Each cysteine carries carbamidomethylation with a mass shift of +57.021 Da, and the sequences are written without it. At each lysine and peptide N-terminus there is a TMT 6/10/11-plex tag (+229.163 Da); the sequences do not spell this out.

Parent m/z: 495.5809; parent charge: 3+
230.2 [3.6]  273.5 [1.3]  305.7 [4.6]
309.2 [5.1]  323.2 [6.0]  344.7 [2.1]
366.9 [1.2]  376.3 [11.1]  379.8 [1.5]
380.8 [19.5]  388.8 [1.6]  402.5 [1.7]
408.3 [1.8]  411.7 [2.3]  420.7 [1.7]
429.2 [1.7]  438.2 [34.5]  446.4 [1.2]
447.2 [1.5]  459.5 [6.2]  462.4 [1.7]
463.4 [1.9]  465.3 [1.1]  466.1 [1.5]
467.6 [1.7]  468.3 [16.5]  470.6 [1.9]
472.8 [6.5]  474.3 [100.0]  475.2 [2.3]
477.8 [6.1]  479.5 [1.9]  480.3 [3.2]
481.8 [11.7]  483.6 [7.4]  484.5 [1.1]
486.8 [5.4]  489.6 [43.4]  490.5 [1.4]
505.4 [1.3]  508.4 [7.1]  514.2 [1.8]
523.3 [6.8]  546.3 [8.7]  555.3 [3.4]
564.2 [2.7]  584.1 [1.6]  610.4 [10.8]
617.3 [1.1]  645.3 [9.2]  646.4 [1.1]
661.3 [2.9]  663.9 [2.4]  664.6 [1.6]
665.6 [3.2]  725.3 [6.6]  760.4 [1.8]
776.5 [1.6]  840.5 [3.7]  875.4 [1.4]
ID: MFHDDSM[Oxidation]K (very high, 99%)
Formula: C58[13C]8H103N13[15N]2O19S2; Matched intensity: 38%; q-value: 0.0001; Protein match: Chromatin assembly factor 1 subunit B (CHAF1B, Q13112); Taxon: Homo sapiens
Explained peaks: 305.7 is y3^2, 323.2 is b3^2, 376.3 is y1, 380.8 is b4^2, 411.7 is y5-18^2, 438.2 is b5^2, 472.8 is b6-18^2, 481.8 is b6^2, 508.4 is b2, 523.3 is y2, 546.3 is b7-18^2, 555.3 is b7^2, 610.4 is y3, 645.3 is b3, 646.4 is b3 M+1, 725.3 is y4, 840.5 is y5

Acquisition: Species: Homo sapiens. Digestion was done with trypsin. For these measurements the instrument was Orbitrap Fusion Lumos and fragmentation was done by CID. Expect fragment mass errors of up to 0.5 m/z.